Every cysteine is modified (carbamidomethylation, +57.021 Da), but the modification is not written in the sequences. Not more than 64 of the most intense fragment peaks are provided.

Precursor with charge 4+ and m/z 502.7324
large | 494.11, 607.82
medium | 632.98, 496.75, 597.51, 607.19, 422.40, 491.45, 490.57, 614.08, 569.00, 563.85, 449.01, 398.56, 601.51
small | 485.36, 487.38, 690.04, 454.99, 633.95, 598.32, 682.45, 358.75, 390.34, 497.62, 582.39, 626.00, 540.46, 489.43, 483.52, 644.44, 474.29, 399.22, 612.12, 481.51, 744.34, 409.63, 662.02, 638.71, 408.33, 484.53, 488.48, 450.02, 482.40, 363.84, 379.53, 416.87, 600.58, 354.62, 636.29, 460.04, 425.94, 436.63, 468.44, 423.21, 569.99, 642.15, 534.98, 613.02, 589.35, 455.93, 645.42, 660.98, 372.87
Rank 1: STMSHTVAGGGSGDHSHQVR 0.99
PTMs: none
Backbone bonds with an ion: 6 of 19
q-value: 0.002
Neutral mass: 2006.900 Da
Peak annotations:
569.00,y11++
597.51,y12++
632.98,y13++
422.40,y13+++
682.45,y14++
563.85,y17+++
744.34,b7
494.11,b11++

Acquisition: Experimental condition: run type: standard; material: synthetic tryptic peptide pool. For these measurements the instrument was Orbitrap Fusion ETD and fragmentation was done by CID. Fragment masses are of low resolution, good to about 0.5 m/z. These are synthetic peptides, not a digest.